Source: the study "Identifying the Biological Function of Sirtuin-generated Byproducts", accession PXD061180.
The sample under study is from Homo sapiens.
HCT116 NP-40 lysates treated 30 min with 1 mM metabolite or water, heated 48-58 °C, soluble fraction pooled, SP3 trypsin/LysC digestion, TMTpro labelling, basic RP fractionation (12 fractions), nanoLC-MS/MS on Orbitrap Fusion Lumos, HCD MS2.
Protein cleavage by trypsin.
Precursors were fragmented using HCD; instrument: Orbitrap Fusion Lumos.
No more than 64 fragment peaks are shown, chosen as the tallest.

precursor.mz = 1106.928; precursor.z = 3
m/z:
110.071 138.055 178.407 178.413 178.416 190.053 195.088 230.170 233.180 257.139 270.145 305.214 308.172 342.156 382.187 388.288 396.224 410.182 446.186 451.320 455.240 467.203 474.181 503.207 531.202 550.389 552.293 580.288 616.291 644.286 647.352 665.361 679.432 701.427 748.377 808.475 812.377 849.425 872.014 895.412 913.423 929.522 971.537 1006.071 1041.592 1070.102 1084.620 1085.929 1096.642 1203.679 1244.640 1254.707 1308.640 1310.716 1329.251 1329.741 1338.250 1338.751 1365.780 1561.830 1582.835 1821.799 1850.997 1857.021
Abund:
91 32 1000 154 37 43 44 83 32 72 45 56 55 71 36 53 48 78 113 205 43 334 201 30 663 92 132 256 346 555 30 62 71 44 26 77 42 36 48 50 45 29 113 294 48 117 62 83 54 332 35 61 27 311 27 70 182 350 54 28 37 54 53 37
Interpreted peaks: 110.071 imm H, 190.053 b1, 195.088 HG internal, 270.145 PAT internal, 305.214 cleaved tag, 308.172 HGI internal, 342.156 FHG internal, 396.224 y4-NH3++, 410.182 b3-CH4SO, 446.186 a3, 451.320 y1, 455.240 FHGI internal, 467.203 b4-CH4SO, 474.181 b3, 503.207 a4, 531.202 b4, 550.389 y2, 580.288 b5-CH4SO, 616.291 a5, 644.286 b5, 647.352 y8-NH3++, 679.432 y3, 701.427 PGNK(tmtpro) internal, 748.377 b7-CH4SO, 808.475 y4, 812.377 b7, 849.425 b8-CH4SO, 872.014 y9++, 895.412 b8-H2O, 913.423 b8, 971.537 y5, 1006.071 y12++, 1041.592 y13++, 1070.102 y14++, 1084.620 y6, 1203.679 y17++, 1244.640 b13-CH4SO, 1308.640 b13, 1310.716 y8, 1329.251 y20-H2O++, 1329.741 y20-NH3++, 1338.250 y20++, 1338.751 y20++ M+1
Proposed peptide: (ac)-M(ox)FHGIPATPGIGAPGNK(tmtpro)PELYEEVK(tmtpro)
Est. probability: 0.99
Formula: C139[13C]14H238N32[15N]4O43S | Share of listed intensity explained: 73% | Bonds covered: 17 of 24 | Protein: Vacuolar protein sorting-associated protein 28 homolog (VPS28, Q9UK41) | Position in protein: 1-25 | Taxon: Homo sapiens | Precursor neutral mass: 3317.762 Da